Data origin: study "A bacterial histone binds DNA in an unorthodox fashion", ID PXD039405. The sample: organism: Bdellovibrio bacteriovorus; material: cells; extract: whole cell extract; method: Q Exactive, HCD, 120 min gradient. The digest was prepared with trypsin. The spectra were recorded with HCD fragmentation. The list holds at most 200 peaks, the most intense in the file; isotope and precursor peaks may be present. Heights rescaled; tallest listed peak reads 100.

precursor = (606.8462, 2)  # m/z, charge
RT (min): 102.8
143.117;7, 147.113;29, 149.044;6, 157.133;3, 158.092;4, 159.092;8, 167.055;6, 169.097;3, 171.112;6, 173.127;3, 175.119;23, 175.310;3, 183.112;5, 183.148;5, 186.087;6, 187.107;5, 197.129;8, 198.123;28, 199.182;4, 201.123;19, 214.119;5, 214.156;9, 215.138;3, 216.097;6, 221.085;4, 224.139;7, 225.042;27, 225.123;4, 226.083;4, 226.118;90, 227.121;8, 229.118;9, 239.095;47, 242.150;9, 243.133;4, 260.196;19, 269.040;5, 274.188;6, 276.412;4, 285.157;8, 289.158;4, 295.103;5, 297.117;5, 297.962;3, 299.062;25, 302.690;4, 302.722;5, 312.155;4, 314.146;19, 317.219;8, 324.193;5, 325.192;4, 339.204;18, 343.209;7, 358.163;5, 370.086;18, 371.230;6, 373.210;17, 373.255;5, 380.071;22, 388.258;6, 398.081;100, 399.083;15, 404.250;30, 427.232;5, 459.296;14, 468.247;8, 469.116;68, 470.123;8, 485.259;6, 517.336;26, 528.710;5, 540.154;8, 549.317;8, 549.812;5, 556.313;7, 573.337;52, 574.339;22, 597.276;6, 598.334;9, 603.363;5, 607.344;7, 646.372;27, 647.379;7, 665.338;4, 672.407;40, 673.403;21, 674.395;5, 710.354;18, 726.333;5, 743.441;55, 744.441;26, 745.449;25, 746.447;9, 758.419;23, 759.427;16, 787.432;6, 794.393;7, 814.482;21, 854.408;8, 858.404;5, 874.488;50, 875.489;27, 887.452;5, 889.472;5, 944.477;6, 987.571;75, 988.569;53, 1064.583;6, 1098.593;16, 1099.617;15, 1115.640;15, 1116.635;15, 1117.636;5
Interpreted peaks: y1 +K = 147.113, y2 +L = 260.196, y3 +G = 317.219, y4 +S = 404.250, y5 +L = 517.336, y6 +E = 646.372, y8 +EV = 874.488, y9 +I = 987.571, y10 +Q = 1115.640, b2 +PQ = 226.118, b3 +I = 339.204, b4 +E = 468.247, y10-NH3 = 1098.593, y10-H2O^2 = 549.317, y10-NH3^2 = 549.812, a2 = 198.123, parent-NH3^2 = 598.334, int EVE = 358.163, int LSGL = 371.230, b2 M+1 = 227.121, y6 M+1 = 647.379, y8 M+1 = 875.489, y9 M+1 = 988.569, y10 M+1 = 1116.635, y10 M+2 = 1117.636
Ranking: {"PQIEVELSGLK": "99%"}
PTMs: none; Intensity explained: 35%; Cleavages seen: 10 of 10; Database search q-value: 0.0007; Protein match: Uncharacterized protein (B9G79_07195, A0A1Z3N7B4); Taxon: Bdellovibrio bacteriovorus; Observed mass: 1211.678 Da; Peptide ends: one end was not made by the enzyme; Residues the ladder does not order: none